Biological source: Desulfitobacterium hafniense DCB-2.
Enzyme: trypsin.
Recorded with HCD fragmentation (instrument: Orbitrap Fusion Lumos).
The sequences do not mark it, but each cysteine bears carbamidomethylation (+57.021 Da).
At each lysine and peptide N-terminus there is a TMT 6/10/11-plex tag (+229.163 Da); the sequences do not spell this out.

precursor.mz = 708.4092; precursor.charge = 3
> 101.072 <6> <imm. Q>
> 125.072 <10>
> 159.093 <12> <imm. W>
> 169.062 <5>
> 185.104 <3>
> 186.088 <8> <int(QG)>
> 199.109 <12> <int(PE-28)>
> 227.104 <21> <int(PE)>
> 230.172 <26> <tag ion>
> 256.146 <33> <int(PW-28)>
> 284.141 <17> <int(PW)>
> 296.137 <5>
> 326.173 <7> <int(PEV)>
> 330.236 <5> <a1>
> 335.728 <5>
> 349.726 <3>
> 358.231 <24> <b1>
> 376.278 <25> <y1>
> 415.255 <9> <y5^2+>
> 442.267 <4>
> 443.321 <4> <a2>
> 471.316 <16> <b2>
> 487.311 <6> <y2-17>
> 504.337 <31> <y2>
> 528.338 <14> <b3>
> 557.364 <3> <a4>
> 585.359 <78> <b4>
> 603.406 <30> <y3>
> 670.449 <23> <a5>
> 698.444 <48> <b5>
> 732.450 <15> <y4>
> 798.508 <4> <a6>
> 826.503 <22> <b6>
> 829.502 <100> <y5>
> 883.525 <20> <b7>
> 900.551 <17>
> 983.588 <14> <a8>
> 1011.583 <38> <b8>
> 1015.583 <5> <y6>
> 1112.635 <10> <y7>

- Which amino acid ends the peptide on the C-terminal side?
  That is lysine (K).

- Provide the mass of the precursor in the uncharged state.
  Computed: 2122.206 Da. Method: (m/z − 1.00728) × 3.

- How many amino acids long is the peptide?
  Length: 15 residues.

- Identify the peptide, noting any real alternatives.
  QLGGIQGQPWPEVQK - near certain

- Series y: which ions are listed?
  y1, y2, y3, y4, y5, y6 and y7.